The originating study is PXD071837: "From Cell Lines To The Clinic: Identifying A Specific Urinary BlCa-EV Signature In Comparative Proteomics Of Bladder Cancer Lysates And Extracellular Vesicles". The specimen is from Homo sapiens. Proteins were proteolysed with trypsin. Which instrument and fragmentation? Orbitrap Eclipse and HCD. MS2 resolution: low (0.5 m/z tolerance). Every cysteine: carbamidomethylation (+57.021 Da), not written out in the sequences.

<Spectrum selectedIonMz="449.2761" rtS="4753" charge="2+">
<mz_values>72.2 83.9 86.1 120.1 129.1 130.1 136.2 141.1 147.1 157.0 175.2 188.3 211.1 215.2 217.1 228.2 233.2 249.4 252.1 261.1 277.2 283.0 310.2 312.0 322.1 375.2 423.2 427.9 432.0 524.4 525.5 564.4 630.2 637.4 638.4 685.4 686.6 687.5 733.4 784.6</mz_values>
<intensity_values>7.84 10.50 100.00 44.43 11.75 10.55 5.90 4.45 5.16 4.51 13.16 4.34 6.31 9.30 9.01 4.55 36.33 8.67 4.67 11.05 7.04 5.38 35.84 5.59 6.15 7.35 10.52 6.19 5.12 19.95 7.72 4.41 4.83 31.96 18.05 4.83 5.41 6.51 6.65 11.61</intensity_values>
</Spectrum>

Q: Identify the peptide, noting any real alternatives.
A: LFITIYK
Certainty: 0.99

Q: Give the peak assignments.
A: 147.1 [y1], 310.2 [y2], 423.2 [y3], 524.4 [y4], 637.4 [y5], 784.6 [y6], 261.1 [b2], 129.1 [y1-H2O], 733.4 [b6-H2O], 233.2 [a2], 120.1 [Imm-F], 136.2 [Imm-Y], 525.5 [y4 isotope]

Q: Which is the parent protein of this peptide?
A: Zinc finger FYVE domain-containing protein 16 (ZFYVE16, Q7Z3T8), residues 1117 to 1123.

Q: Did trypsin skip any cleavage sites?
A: None were missed.

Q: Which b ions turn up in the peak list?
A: b2.

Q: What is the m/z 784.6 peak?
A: The ion y6 accounts for m/z 784.6: the last 6 residues (FITIYK), charge 1+.